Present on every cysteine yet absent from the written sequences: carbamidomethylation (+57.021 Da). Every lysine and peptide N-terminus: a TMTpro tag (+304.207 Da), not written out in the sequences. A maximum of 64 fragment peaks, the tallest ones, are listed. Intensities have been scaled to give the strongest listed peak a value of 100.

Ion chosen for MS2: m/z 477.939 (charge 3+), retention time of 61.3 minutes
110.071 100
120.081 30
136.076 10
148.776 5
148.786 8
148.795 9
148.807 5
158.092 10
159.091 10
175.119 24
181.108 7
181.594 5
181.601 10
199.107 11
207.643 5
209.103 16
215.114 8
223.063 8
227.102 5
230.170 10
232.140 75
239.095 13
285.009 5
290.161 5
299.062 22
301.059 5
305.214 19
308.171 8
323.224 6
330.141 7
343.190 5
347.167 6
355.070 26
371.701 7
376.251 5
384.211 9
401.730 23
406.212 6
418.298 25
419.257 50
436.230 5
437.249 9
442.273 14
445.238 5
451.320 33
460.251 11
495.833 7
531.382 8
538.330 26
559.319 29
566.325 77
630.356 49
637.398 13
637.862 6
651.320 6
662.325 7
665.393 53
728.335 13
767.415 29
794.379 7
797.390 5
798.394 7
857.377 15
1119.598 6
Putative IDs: {"NFVHAVIDGR": 0.99}
Mods: only the fixed ones | Bond coverage: 9 of 9 | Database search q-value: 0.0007 | Observed mass: 1430.795 Da
Assigned peaks:
m/z 175.119: y1
m/z 232.140: y2
m/z 347.167: y3
m/z 460.251: y4
m/z 559.319: y5
m/z 630.356: y6
m/z 767.415: y7
m/z 384.211: y7²⁺
m/z 419.257: b1
m/z 566.325: b2
m/z 665.393: b3
m/z 401.730: b4²⁺
m/z 437.249: b5²⁺
m/z 158.092: y1-NH3
m/z 215.114: y2-NH3
m/z 330.141: y3-NH3
m/z 538.330: a2
m/z 637.398: a3
m/z 181.108: HA-CO internal
m/z 209.103: HA internal
m/z 308.171: VHA internal
m/z 110.071: imm(H)
m/z 120.081: imm(F)
m/z 305.214: whole tag

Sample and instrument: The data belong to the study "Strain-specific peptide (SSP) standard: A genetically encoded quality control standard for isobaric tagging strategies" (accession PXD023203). The sample analysed here came from Mus musculus. The sample: material: liver; mixed channels: liver from 8 mouse strains (129S1/SvImJ, A/J, C57BL/6J, CAST/EiJ, NOD/ShiLtJ, NZO/HlLtJ, PWK/PhJ, WSB/EiJ). The digest was prepared with trypsin. The spectra come from Orbitrap Eclipse, and fragmentation was by HCD.